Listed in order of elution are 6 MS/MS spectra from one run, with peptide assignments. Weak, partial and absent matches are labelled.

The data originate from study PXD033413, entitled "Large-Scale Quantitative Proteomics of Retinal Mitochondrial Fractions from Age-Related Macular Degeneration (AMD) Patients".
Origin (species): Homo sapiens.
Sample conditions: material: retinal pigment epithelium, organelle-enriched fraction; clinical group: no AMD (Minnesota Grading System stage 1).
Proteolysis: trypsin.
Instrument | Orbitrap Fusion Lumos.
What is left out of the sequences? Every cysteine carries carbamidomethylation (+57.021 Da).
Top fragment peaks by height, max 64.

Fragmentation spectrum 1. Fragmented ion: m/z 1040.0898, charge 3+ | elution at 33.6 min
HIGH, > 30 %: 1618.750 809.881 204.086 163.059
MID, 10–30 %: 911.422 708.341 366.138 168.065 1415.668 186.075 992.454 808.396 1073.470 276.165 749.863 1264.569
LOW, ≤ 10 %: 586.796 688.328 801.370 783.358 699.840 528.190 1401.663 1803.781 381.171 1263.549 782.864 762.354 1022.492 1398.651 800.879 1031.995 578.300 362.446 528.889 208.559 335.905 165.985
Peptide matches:
1. WGHN[Glycan:HexNAc2Hex8]ITEFQQR (fairly confident)
Explained intensity: 70%
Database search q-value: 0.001
Fragment ions: 1618.750 = Y1; 809.881 = Y1++; 204.086 = ox HexNAc; 911.422 = Y2++; 708.341 = Y0++; 366.138 = ox HexHexNAc; 168.065 = ox HexNAc-2H2O; 1415.668 = Y0; 186.075 = ox HexNAc-H2O; 992.454 = Y3++; 808.396 = y6; 1073.470 = Y4++; 586.796 = y9++; 528.190 = ox Hex2HexNAc; 381.171 = b3; 578.300 = y4

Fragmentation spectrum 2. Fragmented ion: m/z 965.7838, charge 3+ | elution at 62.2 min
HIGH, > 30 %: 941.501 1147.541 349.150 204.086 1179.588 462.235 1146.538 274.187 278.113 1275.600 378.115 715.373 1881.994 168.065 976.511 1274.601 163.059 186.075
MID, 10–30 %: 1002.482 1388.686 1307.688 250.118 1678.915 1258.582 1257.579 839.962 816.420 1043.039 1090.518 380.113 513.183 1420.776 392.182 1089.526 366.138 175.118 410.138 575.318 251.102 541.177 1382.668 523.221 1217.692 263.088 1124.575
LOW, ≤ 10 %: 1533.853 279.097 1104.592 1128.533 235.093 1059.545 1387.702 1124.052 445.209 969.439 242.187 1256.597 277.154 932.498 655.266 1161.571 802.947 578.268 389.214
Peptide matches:
1. NYAIIKPIGFN[Glycan:HexNAc2Hex5]ETAK (fairly confident)
Explained intensity: 42%
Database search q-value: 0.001
Fragment ions: 941.501 = Y1++; 349.150 = b3; 204.086 = ox HexNAc; 462.235 = b4; 278.113 = b2; 1881.994 = Y1; 168.065 = ox HexNAc-2H2O; 976.511 = y9; 186.075 = ox HexNAc-H2O; 250.118 = a2; 1678.915 = Y0; 839.962 = Y0++; 1043.039 = Y2++; 366.138 = ox HexHexNAc; 575.318 = b5; 1217.692 = y11; 1104.592 = y10; 445.209 = b4-NH3; 242.187 = IK internal

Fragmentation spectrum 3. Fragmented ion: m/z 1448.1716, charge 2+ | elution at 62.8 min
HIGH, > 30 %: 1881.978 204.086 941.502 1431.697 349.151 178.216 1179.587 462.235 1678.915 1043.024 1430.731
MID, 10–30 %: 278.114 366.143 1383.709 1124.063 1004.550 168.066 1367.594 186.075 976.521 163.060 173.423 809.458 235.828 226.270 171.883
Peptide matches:
1. NYAIIKPIGFN[Glycan:HexNAc2Hex5]ETAK (fairly confident)
Explained intensity: 63%
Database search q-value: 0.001
Fragment ions: 1881.978 = Y1; 204.086 = ox HexNAc; 941.502 = Y1++; 349.151 = b3; 462.235 = b4; 1678.915 = Y0; 1043.024 = Y2++; 278.114 = b2; 366.143 = ox HexHexNAc; 1124.063 = Y3++; 168.066 = ox HexNAc-2H2O; 186.075 = ox HexNAc-H2O; 976.521 = y9

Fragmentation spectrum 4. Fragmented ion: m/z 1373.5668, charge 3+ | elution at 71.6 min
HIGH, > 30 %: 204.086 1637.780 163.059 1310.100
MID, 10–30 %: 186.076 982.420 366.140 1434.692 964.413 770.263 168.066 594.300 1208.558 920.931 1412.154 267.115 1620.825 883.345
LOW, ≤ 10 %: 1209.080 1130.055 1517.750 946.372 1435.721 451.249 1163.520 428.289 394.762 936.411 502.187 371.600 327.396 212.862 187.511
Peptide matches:
1. MYSEGSDIVPQSN[Glycan:HexNAc2Hex8]ETALHYFK (fairly confident)
Explained intensity: 54%
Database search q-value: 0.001
Fragment ions: 204.086 = ox HexNAc; 1310.100 = Y1++; 186.076 = ox HexNAc-H2O; 982.420 = b9; 366.140 = ox HexHexNAc; 1434.692 = y12; 770.263 = b7; 168.066 = ox HexNAc-2H2O; 594.300 = y4; 1208.558 = Y0++; 267.115 = a2; 883.345 = b8

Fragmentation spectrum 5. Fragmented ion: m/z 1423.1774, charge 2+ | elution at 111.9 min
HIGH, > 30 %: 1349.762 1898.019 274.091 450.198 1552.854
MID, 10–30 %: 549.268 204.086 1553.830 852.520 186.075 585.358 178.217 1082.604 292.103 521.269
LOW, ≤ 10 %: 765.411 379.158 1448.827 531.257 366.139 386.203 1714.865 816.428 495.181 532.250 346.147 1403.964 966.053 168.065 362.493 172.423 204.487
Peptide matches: no confident match

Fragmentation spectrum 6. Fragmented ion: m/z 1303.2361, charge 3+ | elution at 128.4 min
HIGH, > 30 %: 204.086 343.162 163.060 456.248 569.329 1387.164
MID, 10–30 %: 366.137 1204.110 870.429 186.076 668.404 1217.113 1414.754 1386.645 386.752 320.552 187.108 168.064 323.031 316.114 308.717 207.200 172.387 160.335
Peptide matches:
1. DVQIIVFPEDGIHGFN[Glycan:HexNAc2Hex8]FTR as its M+1 isotope (fairly confident)
Explained intensity: 60%
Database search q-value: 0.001
Fragment ions: 204.086 = ox HexNAc; 343.162 = b3; 456.248 = b4; 569.329 = b5; 366.137 = ox HexHexNAc; 1204.110 = Y1++; 186.076 = ox HexNAc-H2O; 668.404 = b6; 1386.645 = Y3++; 187.108 = a2; 168.064 = ox HexNAc-2H2O